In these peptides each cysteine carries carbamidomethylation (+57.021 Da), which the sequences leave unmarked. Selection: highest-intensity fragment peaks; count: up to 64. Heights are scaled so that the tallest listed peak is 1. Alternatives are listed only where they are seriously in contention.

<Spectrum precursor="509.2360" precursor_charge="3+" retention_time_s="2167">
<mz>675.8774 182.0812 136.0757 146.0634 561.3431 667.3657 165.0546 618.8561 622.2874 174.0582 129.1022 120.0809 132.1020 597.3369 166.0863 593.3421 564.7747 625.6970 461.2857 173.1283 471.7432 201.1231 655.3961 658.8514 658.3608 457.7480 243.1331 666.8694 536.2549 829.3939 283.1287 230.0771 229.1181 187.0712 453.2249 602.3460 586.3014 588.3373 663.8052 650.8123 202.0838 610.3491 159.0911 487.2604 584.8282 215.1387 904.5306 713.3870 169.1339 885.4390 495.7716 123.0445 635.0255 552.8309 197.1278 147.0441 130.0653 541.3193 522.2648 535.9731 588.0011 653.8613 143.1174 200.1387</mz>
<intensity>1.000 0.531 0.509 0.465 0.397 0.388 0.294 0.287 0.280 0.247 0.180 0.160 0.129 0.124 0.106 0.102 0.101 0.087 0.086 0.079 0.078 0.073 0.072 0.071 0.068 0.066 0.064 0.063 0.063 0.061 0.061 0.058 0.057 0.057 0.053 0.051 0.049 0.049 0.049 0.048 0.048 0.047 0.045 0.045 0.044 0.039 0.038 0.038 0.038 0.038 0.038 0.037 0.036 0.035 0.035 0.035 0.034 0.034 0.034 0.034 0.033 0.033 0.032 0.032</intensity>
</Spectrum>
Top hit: DGRKWGELEGDTY (99%)
Formula: C66H96N18O24; Theoretical neutral mass: 1524.6845 Da; Precursor mass error: +1.1 ppm; Matched intensity: 22%; Backbone bonds with an ion: 5 of 12; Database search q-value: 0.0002; From protein: 5-cytosine rRNA methyltransferase NSUN4 (NSUN4, Q96CB9); Protein positions: 237-249; Protein's organism: Homo sapiens; Precursor neutral mass: 1524.686 Da; Residues the ladder does not order: D1-E7, E9-G10
Identified fragments: 182.0812 (y1), 136.0757 (Y immonium), 622.2874 (b11(2+)), 564.7747 (b10(2+)), 471.7432 (b8(2+)), 829.3939 (b7), 283.1287 (y2), 663.8052 (b12-H2O(2+)), 159.0911 (W immonium)

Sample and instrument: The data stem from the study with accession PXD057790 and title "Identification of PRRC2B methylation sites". Sample: Homo sapiens. Conditions of this sample: strain: HEK 293T; extract: chymotrypsin digest. Digest: chymotrypsin. The peptide ions were fragmented by HCD; the mass spectrometer was Q Exactive.